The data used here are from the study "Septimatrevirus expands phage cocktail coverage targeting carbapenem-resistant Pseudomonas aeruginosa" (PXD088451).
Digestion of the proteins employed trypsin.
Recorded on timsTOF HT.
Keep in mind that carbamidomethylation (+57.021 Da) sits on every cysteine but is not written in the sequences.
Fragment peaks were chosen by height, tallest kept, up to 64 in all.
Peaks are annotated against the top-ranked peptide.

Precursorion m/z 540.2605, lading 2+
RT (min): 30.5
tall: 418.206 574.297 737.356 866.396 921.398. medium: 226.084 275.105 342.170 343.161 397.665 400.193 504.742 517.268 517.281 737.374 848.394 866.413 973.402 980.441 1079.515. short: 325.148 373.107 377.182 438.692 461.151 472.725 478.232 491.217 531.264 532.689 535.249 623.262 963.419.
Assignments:
- y7, 737.356
- y6, 574.297
- y8, 866.396
- y4, 418.206
- precursor, 1079.515
- y5, 517.268
- b8, 848.394
- b3, 343.161
- y9, 980.441
- y4-H2O, 400.193
- precursor-H2O^2+, 531.264
- y9-NH3, 963.419
- b3-H2O, 325.148
First choice: VNEYGVEGGR
Posterior probability: 0.99
Chemical formula: C45H70N14O17; Share of listed intensity explained: 72%; Bond coverage: 7 of 9; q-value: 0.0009; Observed mass: 1078.506 Da